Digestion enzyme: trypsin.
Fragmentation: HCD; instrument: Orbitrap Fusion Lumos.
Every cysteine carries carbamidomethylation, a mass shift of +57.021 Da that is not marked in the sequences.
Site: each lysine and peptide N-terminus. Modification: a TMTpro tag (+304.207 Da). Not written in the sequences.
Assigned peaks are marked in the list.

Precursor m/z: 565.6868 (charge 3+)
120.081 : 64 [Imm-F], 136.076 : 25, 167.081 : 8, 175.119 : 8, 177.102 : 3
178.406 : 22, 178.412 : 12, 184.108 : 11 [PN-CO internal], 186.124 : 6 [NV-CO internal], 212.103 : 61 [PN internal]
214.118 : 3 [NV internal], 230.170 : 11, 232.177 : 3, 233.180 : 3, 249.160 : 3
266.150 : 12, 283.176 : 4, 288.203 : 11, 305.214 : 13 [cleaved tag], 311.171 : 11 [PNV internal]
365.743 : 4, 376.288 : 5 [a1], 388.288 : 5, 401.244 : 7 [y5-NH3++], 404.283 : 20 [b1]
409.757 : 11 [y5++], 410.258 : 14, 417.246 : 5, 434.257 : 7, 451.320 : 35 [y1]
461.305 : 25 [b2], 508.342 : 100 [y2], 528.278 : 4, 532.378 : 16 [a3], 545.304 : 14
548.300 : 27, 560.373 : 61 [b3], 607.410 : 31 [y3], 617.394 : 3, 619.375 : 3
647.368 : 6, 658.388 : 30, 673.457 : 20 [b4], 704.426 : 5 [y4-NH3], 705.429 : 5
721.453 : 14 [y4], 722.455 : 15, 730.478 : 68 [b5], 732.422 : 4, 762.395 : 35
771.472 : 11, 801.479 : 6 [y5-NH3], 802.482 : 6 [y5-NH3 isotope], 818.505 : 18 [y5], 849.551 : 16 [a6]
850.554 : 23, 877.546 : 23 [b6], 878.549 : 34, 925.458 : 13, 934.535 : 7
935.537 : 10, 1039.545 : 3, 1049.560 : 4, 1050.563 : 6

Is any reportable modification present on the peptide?
No, none to report.

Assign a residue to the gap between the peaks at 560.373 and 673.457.
It works out to 113.084, which fits leucine or isoleucine (L/I) (residue mass 113.084).

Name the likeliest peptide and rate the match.
VGVIGFPNVGK
Conf.: 99%
Other candidates: none in contention